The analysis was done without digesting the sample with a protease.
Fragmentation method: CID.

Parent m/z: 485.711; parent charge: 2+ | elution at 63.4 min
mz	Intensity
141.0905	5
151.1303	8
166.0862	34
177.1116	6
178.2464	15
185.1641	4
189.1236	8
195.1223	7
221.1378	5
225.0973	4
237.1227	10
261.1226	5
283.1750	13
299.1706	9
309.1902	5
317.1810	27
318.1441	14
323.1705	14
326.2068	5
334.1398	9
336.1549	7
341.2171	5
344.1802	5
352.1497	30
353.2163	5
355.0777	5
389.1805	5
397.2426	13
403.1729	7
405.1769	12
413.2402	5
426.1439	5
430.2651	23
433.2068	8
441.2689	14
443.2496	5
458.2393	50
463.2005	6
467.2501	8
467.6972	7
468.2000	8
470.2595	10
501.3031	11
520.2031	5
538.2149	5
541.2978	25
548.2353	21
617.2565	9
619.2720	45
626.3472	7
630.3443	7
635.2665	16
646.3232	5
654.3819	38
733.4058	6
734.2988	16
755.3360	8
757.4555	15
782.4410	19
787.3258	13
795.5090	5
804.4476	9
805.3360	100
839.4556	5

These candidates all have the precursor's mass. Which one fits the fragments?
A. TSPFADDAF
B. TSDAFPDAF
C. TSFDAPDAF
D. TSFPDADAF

TSFPDADAF, candidate D.

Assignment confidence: 0.98
Peak labels:
166.0862 → y1
237.1227 → y2
318.1441 → b3-H2O
334.1398 → y3-H2O
336.1549 → b3
352.1497 → y3
405.1769 → y4-H2O
433.2068 → b4
520.2031 → y5-H2O
538.2149 → y5
548.2353 → b5
617.2565 → y6-H2O
619.2720 → b6
635.2665 → y6
734.2988 → b7
787.3258 → b8-H2O
805.3360 → b8
Apparently also in the isolation window: VLQEALQGL (2+), giving y2 189.1236, y3 317.1810, b3 341.2171, y4 430.2651, b4 470.2595, y5 501.3031, b5 541.2978, y6 630.3443, b6 654.3819, b7 782.4410